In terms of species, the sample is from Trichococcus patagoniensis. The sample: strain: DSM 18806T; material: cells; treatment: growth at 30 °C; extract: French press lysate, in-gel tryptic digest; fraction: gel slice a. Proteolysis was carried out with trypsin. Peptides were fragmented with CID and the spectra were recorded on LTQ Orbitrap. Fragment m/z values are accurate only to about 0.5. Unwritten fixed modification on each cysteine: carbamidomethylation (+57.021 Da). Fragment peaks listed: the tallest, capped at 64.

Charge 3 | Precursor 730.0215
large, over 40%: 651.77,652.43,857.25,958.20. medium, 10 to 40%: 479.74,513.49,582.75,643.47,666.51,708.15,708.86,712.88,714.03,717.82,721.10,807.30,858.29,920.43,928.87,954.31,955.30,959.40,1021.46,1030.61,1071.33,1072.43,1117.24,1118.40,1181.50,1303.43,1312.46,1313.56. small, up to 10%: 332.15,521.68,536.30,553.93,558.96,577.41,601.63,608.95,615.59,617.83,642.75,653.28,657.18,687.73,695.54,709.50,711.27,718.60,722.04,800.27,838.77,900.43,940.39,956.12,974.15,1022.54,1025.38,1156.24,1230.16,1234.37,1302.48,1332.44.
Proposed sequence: KLM[+15.9949]GFDVFYLTGSDEHGQK
Conf.: confident
Mods: oxidation on M3; Chemical formula: C98H146N24O31S; Mass error: +5.5 ppm; Share of listed intensity explained: 41%; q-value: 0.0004; Source protein: Methionine--tRNA ligase (metG, A0A2T5IPC9); Position in protein: 40-58; Protein's organism: Trichococcus patagoniensis; Residues whose order the peaks leave open: L2-M3, G4-D6, S13-H16, G17-K19
Explained peaks:
- 332.15: y3
- 479.74: y9^2
- 536.30: y10^2
- 615.59: b10^2
- 617.83: y11^2
- 657.18: b11-18^2
- 666.51: b11^2
- 708.15: b6
- 800.27: y7
- 807.30: b7
- 857.25: y8
- 858.29: y8 M+1
- 900.43: y16^2
- 928.87: b16^2
- 954.31: b8
- 955.30: b8 M+1
- 958.20: y9
- 1021.46: b18^2 or y18-18^2
- 1030.61: y18^2
- 1071.33: y10
- 1117.24: b9
- 1118.40: b9 M+1
- 1234.37: y11